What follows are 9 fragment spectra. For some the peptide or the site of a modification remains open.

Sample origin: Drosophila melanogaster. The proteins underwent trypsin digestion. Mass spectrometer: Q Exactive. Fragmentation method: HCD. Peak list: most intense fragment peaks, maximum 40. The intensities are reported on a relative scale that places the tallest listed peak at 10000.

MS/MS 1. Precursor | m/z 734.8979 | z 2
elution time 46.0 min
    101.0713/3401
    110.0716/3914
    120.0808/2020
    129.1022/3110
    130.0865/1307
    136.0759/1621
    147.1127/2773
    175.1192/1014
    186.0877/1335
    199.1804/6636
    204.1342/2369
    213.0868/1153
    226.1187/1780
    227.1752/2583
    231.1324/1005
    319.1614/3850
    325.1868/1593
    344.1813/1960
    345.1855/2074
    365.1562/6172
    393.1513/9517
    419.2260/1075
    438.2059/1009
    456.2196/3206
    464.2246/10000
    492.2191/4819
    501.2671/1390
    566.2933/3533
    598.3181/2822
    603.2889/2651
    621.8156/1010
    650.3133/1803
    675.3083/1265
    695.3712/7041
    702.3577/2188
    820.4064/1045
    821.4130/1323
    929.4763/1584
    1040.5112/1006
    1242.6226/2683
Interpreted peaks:
147.1127	y_1
204.1342	y_2
319.1614	y_3
456.2196	y_4
603.2889	y_5
702.3577	y_6
929.4763	y_8
1242.6226	y_11
621.8156	y_11 2+
227.1752	b_2
129.1022	y_1-H2O
130.0865	y_1-NH3
1040.5112	y_9-NH3
199.1804	a_2
101.0713	Imm-Q
110.0716	Imm-H
120.0808	Imm-F
Leading candidate: IIGQQNIVFHN[+0.9840]GK
Probability: 99%
Runners-up: none in contention
Modifications: deamidation on N11; Bonds covered: 8 of 12; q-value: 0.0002; From protein: Protein piwi (piwi, Q9VKM1); Taxon: Drosophila melanogaster; Order not shown by the fragments: G3-Q5, N6-I7

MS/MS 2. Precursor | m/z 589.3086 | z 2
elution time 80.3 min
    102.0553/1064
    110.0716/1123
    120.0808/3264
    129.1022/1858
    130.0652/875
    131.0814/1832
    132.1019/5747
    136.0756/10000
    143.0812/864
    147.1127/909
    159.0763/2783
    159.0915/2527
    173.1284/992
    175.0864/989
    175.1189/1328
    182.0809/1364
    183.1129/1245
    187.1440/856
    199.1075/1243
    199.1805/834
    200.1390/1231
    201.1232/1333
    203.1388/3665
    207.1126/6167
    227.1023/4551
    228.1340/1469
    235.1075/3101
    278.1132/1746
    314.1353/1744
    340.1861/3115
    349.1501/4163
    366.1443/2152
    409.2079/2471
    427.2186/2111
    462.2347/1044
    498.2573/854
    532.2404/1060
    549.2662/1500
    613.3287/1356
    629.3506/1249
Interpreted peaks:
132.1019	y_1
203.1388	y_2
629.3506	y_6
235.1075	b_2
349.1501	b_3
462.2347	b_4
549.2662	b_5
532.2404	b_5-NH3
207.1126	a_2
131.0814	internal SA-CO
159.0763	internal SA
173.1284	internal LS-CO
183.1129	internal LS-H2O
199.1075	internal PE-CO
200.1390	internal NL-CO
201.1232	internal LS
227.1023	internal PE
228.1340	internal NL
278.1132	internal YN
314.1353	internal SPE
340.1861	internal PEL
427.2186	internal LSPE
498.2573	internal PELSA
102.0553	Imm-E
136.0756	Imm-Y
Leading candidate: AYNLSPELSAL
Probability: 99%
Runners-up: none in contention
Modifications: none; Bonds covered: 6 of 10; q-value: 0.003; From protein: LD45195p (Non2, Q9VZY0); Taxon: Drosophila melanogaster; Peptide ends: one end was not made by the enzyme; Order not shown by the fragments: A1-Y2, P6-S9

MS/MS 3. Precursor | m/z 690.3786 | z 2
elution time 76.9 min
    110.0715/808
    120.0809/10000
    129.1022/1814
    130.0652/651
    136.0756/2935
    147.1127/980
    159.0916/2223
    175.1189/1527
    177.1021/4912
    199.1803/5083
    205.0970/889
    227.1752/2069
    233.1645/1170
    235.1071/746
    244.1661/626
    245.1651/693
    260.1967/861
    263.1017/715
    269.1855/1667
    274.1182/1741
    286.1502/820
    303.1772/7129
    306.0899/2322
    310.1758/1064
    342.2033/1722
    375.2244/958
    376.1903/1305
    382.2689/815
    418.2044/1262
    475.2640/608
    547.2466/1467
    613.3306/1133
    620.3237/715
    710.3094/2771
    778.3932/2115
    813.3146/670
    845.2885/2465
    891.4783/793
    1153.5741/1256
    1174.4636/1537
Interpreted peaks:
147.1127	y_1
260.1967	y_2
375.2244	y_3
620.3237	y_6
778.3932	y_8
891.4783	y_9
1153.5741	y_11
227.1752	b_2
342.2033	b_3
129.1022	y_1-H2O
199.1803	a_2
120.0809	Imm-F
Leading candidate: LIDFLSAGSTN[+0.9840]LK
Probability: 98%
Runners-up: none in contention
Modifications: deamidation on N11; Bonds covered: 8 of 12; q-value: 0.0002; Order not shown by the fragments: S6-A7, G8-T10

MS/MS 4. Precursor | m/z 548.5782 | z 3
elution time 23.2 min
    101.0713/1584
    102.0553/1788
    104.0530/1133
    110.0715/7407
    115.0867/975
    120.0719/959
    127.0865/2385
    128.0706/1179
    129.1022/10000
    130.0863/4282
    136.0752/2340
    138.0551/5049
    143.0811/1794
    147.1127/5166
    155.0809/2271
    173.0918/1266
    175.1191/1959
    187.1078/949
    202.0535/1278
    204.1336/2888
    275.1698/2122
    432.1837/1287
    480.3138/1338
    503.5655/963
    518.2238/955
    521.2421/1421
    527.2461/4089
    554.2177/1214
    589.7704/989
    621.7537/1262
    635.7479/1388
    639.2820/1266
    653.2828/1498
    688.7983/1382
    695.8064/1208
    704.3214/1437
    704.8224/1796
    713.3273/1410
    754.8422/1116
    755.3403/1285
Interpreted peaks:
147.1127	y_1
204.1336	y_2
275.1698	y_3
713.3273	y_13 2+
635.7479	b_11 2+
129.1022	y_1-H2O
130.0863	y_1-NH3
187.1078	y_2-NH3
589.7704	y_11-NH3 2+
704.3214	y_13-H2O 2+
155.0809	b_2-CH4SO
527.2461	p-CH4SO 3+
101.0713	Imm-Q
102.0553	Imm-E
104.0530	Imm-M
704.8224	y_13-H2O 2+ M+1
Leading candidate: AM[+15.9949]ETQPSKEDVVAGK and a calcium ion in place of two protons (+37.947 Da), position not fixed by the fragments
Probability: 40%
Runners-up: another sequence or form (prob. 60%)

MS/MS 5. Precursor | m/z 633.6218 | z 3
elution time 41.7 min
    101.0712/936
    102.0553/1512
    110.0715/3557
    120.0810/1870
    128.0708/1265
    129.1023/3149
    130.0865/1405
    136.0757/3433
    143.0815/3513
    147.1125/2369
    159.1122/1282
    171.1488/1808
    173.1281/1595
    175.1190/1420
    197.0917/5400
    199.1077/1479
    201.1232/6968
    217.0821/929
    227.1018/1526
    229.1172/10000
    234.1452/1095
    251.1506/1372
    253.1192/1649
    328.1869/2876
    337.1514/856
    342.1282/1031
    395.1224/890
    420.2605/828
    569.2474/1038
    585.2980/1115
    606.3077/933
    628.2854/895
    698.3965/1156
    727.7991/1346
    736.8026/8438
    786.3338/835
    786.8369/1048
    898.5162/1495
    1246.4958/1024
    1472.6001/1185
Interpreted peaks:
147.1125	y_1
234.1452	y_2
606.3077	y_6
1246.4958	y_12
1472.6001	y_14
736.8026	y_14 2+
786.3338	y_15 2+
229.1172	b_2
328.1869	b_3
129.1023	y_1-H2O
130.0865	y_1-NH3
727.7991	y_14-H2O 2+
201.1232	a_2
199.1077	internal PE-CO
217.0821	internal DT
227.1018	internal PE
342.1282	internal PED
102.0553	Imm-E
786.8369	y_15 2+ M+1
Leading candidate: VEVVPEDTDATDSPSTSK and a sodium ion in place of a proton (+21.982 Da), position not fixed by the fragments
Probability: 40%
Runners-up: another sequence or form (prob. 60%)

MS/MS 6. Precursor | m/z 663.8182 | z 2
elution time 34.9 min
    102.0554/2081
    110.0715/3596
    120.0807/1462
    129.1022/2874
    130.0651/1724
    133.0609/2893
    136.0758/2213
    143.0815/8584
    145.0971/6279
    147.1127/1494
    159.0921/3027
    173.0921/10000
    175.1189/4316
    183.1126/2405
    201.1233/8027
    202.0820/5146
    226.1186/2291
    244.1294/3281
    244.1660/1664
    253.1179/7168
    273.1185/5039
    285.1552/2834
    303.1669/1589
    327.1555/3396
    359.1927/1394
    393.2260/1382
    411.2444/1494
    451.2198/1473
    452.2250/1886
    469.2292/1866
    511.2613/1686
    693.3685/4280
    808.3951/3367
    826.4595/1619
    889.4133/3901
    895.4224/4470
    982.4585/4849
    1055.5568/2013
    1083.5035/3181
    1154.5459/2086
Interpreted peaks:
175.1189	y_1
393.2260	y_3
693.3685	y_6
808.3951	y_7
895.4224	y_8
982.4585	y_9
1083.5035	y_10
1154.5459	y_11
173.0921	b_2
244.1294	b_3
226.1186	b_3-H2O
145.0971	a_2
120.0807	Imm-F
Leading candidate: TAATSSN[+0.9840]NSVFAR
Probability: 98%
Runners-up: none in contention
Modifications: deamidation on N7; Bonds covered: 8 of 12; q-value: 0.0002; From protein: LD36945p (Dmel\CG16812, Q9VK18); Taxon: Drosophila melanogaster; Order not shown by the fragments: T1-A2, N8-V10, F11-A12

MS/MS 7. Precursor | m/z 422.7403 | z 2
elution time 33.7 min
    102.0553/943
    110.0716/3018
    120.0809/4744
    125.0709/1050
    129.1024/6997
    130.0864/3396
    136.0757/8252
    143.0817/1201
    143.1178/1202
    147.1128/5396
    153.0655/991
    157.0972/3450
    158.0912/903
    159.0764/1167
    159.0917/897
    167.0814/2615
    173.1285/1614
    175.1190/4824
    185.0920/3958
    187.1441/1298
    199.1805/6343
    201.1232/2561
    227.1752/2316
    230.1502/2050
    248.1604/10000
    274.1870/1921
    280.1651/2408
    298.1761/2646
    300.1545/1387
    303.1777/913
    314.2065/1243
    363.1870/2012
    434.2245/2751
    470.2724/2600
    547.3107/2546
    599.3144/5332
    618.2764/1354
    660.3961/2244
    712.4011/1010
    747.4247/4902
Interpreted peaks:
147.1128	y_1
248.1604	y_2
363.1870	y_3
434.2245	y_4
547.3107	y_5
660.3961	y_6
747.4247	y_7
185.0920	b_2
298.1761	b_3
129.1024	y_1-H2O
130.0864	y_1-NH3
230.1502	y_2-H2O
167.0814	b_2-H2O
280.1651	b_3-H2O
157.0972	a_2
173.1285	internal SL-CO
199.1805	internal LL-CO
201.1232	internal SL
227.1752	internal LL
300.1545	internal LAD
314.2065	internal SLL
Leading candidate: PSLLADTK
Probability: 99%
Runners-up: none in contention
Modifications: none; Bonds covered: 7 of 7; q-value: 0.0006; From protein: Pre-mRNA-processing-splicing factor 8 (Prp8, A1Z8U0); Taxon: Drosophila melanogaster; Order not shown by the fragments: none

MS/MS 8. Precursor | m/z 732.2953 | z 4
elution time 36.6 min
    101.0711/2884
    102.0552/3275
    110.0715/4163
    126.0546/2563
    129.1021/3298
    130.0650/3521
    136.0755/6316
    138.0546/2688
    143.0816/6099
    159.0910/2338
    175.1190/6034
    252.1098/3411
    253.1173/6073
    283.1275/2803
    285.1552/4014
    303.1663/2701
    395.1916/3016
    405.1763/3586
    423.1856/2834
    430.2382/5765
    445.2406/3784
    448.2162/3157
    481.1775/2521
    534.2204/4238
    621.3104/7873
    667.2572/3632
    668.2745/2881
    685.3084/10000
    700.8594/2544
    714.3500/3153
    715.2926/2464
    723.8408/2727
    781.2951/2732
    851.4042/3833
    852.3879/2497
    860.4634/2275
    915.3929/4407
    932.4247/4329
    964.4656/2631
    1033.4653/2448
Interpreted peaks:
175.1190	y_1
685.3084	y_5
915.3929	y_7
252.1098	b_3
481.1775	b_5
667.2572	b_6
781.2951	b_7
621.3104	y_5-CH4SO
668.2745	y_5-NH3
851.4042	y_7-CH4SO
101.0711	Imm-Q
102.0552	Imm-E
110.0715	Imm-H
159.0910	Imm-W
Leading candidate: GGHDNWNN[+0.9840]GQNEEQDDSITEPEHM[+15.9949]R
Probability: 60%
Runners-up: GGHDNWNNGQN[+0.9840]EEQDDSITEPEHM[+15.9949]R (prob. 20%); another sequence or form (prob. 20%)
Too few site-determining ions to place the modification firmly.
From protein: RE34829p (Hrb98DE-RE, C8VV67); Taxon: Drosophila melanogaster

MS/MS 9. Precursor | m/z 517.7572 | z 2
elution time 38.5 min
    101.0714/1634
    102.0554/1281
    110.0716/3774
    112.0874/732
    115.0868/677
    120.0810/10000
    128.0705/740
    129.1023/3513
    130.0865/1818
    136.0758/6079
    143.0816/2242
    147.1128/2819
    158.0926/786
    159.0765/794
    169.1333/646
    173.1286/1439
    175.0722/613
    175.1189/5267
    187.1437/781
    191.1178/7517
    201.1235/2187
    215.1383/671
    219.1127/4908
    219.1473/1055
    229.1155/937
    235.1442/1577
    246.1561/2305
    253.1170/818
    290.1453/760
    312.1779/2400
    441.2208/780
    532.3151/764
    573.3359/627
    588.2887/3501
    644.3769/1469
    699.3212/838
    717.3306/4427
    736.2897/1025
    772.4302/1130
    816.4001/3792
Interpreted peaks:
175.1189	y_1
312.1779	y_2
441.2208	y_3
588.2887	y_4
717.3306	y_5
816.4001	y_6
219.1127	b_2
158.0926	y_1-NH3
699.3212	y_5-H2O
191.1178	a_2
102.0554	Imm-E
110.0716	Imm-H
112.0874	Imm-R-NH3
120.0810	Imm-F
Leading candidate: AFVEFEHR
Probability: 99%
Runners-up: none in contention
Modifications: none; Bonds covered: 6 of 7; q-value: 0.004; From protein: RNA-binding protein Rsf1 (Rsf1, Q24491); Taxon: Drosophila melanogaster; Peptide ends: one end was not made by the enzyme; Order not shown by the fragments: A1-F2